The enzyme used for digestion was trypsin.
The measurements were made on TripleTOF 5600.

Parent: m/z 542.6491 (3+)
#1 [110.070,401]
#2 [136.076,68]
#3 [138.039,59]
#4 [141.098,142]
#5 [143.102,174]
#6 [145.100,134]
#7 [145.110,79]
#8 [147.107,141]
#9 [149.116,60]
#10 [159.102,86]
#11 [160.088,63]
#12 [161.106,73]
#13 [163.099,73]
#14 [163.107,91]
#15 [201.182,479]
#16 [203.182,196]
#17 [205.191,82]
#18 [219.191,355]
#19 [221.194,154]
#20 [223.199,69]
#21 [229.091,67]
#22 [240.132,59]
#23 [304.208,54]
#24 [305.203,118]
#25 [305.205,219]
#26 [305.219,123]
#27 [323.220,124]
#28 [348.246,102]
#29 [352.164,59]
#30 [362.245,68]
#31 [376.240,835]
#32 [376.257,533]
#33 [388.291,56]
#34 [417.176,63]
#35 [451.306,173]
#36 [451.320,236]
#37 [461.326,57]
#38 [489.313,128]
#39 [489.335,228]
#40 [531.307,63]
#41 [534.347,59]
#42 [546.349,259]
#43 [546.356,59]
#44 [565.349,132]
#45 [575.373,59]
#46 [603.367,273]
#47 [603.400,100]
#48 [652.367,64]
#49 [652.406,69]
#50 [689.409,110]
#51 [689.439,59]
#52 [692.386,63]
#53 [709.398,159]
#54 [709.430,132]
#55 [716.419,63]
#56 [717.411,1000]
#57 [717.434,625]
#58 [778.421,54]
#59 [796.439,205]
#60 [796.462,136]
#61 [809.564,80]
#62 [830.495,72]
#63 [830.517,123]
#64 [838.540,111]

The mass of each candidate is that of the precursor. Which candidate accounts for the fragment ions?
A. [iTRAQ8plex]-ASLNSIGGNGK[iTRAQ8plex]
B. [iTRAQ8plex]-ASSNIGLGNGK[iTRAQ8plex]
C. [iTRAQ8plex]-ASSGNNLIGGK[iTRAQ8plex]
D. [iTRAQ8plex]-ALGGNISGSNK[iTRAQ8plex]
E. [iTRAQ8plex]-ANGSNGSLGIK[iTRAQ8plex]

Answer: D ([iTRAQ8plex]-ALGGNISGSNK[iTRAQ8plex]). b and y ions matched: 2 for A, 2 for B, 2 for C, 9 for D and 2 for E.

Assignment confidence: 99%
What each peak is: 717.411 b5 | 376.257 b1 | 603.367 b4 | 451.320 y1 | 489.335 b2 | 796.439 y5 | 830.495 b6 | 652.406 y3 | 229.091 int. GGN | 692.386 y4-NH3 | 546.356 b3 | 778.421 y5-H2O